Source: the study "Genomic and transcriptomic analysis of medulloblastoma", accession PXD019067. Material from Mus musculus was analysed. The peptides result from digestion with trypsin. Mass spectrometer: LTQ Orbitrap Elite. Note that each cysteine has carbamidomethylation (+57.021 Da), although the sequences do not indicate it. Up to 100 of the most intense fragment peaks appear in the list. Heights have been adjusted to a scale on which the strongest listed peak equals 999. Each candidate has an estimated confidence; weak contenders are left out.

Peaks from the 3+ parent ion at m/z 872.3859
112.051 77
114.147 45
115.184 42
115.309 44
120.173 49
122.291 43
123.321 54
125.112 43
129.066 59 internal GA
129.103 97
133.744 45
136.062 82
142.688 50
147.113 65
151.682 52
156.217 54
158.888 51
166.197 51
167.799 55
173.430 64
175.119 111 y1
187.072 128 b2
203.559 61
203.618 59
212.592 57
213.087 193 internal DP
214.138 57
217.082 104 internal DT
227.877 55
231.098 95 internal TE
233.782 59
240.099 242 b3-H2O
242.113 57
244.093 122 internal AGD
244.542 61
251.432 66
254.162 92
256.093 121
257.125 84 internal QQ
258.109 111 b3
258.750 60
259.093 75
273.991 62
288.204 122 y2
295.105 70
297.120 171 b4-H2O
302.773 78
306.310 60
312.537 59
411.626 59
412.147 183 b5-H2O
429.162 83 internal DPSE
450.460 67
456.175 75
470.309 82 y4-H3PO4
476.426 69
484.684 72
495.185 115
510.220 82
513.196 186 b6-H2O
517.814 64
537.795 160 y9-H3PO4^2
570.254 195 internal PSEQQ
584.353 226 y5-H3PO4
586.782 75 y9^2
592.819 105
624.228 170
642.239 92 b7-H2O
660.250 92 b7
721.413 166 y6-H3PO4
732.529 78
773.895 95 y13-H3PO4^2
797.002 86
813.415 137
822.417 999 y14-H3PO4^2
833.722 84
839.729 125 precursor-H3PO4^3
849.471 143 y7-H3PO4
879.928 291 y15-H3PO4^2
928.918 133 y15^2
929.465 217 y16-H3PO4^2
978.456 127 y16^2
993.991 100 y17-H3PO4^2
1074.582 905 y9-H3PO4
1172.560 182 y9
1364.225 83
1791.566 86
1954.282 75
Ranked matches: {"EGAGDTEVDPSEQQPQQHNLS(ph)LR": "99%"}
Mods: phosphorylation on S21
Formula: C103H164N33O45P
Calculated mass: 2614.1297 Da
Precursor error: +2.4 ppm
Bond coverage: 7 of 22
From protein: Death-inducer obliterator 1 (Dido1, Q8C9B9)
Taxon: Mus musculus
Measured neutral mass: 2614.136 Da